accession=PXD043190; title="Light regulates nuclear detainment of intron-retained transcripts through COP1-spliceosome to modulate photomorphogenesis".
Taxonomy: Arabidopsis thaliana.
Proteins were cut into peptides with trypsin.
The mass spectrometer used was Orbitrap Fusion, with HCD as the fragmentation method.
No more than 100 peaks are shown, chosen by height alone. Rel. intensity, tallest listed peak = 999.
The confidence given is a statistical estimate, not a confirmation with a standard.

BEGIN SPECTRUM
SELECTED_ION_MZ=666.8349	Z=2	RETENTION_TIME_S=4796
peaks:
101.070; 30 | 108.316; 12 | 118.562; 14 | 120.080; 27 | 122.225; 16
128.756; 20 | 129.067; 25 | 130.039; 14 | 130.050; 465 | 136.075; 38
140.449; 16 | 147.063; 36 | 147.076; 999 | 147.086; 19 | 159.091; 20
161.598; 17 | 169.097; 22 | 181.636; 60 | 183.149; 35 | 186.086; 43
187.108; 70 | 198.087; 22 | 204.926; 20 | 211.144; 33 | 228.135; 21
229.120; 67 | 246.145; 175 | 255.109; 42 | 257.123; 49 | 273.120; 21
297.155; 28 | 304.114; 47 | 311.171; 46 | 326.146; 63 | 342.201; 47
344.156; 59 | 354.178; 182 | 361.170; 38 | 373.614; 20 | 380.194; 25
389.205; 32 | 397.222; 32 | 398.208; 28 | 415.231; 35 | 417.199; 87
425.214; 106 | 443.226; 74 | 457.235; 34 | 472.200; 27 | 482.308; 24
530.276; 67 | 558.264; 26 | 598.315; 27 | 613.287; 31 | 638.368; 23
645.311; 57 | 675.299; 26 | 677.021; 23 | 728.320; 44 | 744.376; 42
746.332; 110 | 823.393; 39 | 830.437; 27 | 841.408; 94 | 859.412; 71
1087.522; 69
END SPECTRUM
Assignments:
147.076 → y1
246.145 → y2
361.170 → y3
129.067 → b2
186.086 → b3
257.123 → b4
344.156 → b5
443.226 → b6
746.332 → b9
859.412 → b10
1087.522 → b12
130.050 → y1-NH3
228.135 → y2-H2O
229.120 → y2-NH3
457.235 → y4-NH3
326.146 → b5-H2O
425.214 → b6-H2O
613.287 → b8-H2O
728.320 → b9-H2O
841.408 → b10-H2O
101.070 → a2
415.231 → a6
169.097 → int(SV-H2O)
187.108 → int(SV)
273.120 → int(GGAS)
304.114 → int(STD)
342.201 → int(DLI)
417.199 → int(STDL)
Match: AGGASVSTDLIDVQ, high
Modified residues: none
Calculated monoisotopic mass: 1331.6569 Da
Precursor error: -1.2 ppm
Observed mass: 1331.655 Da
Termini: one end was not made by the enzyme
Order not shown by the fragments: A1-G2, S7-D9